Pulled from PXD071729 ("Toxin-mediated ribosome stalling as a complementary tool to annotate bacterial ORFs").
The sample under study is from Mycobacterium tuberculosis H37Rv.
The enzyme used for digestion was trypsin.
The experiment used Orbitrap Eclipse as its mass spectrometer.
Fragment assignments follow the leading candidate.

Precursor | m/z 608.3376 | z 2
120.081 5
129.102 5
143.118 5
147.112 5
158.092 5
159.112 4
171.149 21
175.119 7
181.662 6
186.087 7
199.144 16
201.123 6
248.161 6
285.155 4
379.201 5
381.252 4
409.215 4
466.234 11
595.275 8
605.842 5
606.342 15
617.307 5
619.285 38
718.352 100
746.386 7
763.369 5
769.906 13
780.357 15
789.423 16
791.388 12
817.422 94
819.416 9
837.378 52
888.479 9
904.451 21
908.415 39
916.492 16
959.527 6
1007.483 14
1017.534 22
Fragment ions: y1 at 175.119, y7 at 718.352, y8 at 817.422, y8++ at 409.215, y9 at 904.451, y10 at 1017.534, b2 at 199.144, y1-NH3 at 158.092, b4-H2O at 381.252, a2 at 171.149, int LS at 201.123, int NLG at 285.155
Possible sequences:
1) VVLSVGSNLGDR: high
Elemental formula: C51H90N16O18
Precursor mass error: -1.0 ppm
Explained intensity: 47%
Backbone bonds with an ion: 5 of 11
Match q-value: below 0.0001
Protein's organism: Mycobacterium tuberculosis
Order not shown by the fragments: G6-D11
Probably mixed in: AREFDVVVAGGQESMTK [z=3] - y1 at 147.112, y2 at 248.161, y3 at 379.201, y4 at 466.234, y5 at 595.275, b5 at 619.285, y7 at 780.357, y8 at 837.378, y9 at 908.415, b8 at 916.492, y10 at 1007.483